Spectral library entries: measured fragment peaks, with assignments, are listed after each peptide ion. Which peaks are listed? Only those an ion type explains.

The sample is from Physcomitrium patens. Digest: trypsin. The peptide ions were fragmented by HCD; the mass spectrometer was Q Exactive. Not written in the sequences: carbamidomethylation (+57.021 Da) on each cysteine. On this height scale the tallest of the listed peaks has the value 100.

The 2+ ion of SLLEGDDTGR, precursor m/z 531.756
173.128 100 "a2"
175.120 28 "y1"
183.112 19 "b2-H2O"
201.123 62 "b2"
333.187 28 "y3"
620.263 47 "y6"
749.304 53 "y7"
862.400 40 "y8"
Estimated probability: 99%

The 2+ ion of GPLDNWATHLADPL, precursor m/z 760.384
110.071 6 "immonium H"
127.086 20 "a2"
137.072 4 "b2-H2O"
155.081 36 "b2"
159.091 10 "immonium W"
185.092 8 "int(DP-CO)"
211.144 6 "y2-H2O"
213.087 5 "int(DP)"
229.155 100 "y2"
240.170 6 "a3"
258.124 6 "int(WA)"
268.164 5 "b3"
326.171 5 "y3-H2O"
344.182 15 "y3"
383.190 9 "b4"
480.208 6 "b5-NH3"
510.282 4 "y5-H2O"
646.297 5 "b12++"
737.325 5 "b7-NH3"
992.457 5 "b9"
1105.535 6 "b10"
1137.558 6 "y10"
1291.589 13 "b12"
1445.696 5 "y13-NH3"
Estimated probability: 99%

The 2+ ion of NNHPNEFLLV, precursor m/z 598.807
102.055 5 "immonium E"
110.072 9 "immonium H"
118.087 9 "y1"
120.081 100 "immonium F"
231.170 43 "y2"
341.147 6 "int(PNE)"
348.140 8 "b3-H2O"
353.648 6 "b6++"
366.152 24 "b3"
390.202 8 "int(EFL)"
418.665 7 "b7-NH3++"
427.184 6 "b7++"
577.255 5 "b5"
678.302 6 "a6"
706.294 22 "b6"
836.327 8 "b7-NH3"
853.362 52 "b7"
938.447 15 "a8"
949.419 11 "b8-NH3"
966.443 72 "b8"
1079.535 12 "b9"
Estimated probability: 99%